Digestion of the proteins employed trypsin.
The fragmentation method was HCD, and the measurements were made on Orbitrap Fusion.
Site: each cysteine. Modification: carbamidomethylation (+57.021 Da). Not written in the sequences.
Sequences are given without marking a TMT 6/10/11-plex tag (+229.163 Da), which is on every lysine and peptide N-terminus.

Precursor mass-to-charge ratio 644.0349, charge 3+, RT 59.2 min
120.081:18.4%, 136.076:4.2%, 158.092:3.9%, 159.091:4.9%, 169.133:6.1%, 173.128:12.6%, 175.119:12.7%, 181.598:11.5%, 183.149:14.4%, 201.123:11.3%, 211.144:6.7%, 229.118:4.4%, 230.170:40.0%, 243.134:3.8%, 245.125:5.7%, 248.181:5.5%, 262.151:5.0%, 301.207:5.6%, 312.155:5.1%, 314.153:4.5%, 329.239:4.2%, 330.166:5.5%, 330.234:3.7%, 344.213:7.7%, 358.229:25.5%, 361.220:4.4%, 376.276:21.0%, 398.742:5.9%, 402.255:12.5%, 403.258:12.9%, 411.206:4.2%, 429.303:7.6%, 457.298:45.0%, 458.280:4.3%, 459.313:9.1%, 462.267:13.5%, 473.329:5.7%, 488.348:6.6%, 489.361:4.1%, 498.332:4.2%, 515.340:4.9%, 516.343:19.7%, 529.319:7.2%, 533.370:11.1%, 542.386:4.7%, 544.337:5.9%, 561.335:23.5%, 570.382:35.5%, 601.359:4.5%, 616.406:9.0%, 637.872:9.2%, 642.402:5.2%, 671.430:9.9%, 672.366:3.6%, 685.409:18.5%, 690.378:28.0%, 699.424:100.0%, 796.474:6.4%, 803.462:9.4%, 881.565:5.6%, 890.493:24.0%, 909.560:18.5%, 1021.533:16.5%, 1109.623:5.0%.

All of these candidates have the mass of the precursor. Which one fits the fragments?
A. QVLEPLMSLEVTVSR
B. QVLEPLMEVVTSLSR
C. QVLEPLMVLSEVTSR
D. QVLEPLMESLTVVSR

A - QVLEPLMSLEVTVSR.

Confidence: very high
Matched peaks:
175.119: y1 +R
262.151: y2 +S
361.220: y3 +V
462.267: y4 +T
561.335: y5 +V
690.378: y6 +E
803.462: y7 +L
890.493: y8 +S
1021.533: y9 +M
358.229: b1 +Q
457.298: b2 +V
570.382: b3 +L
699.424: b4 +E
796.474: b5 +P
909.560: b6 +L
158.092: y1-NH3
245.125: y2-NH3
672.366: y6-H2O
1109.623: b8-H2O
330.234: a1
429.303: a2
542.386: a3
671.430: a4
881.565: a6
173.128: int(SL-CO)
183.149: int(PL-CO)
201.123: int(SL)
211.144: int(PL)
229.118: int(EV)
243.134: int(LE)
312.155: int(SLE-H2O)
330.166: int(SLE)
230.170: cleaved tag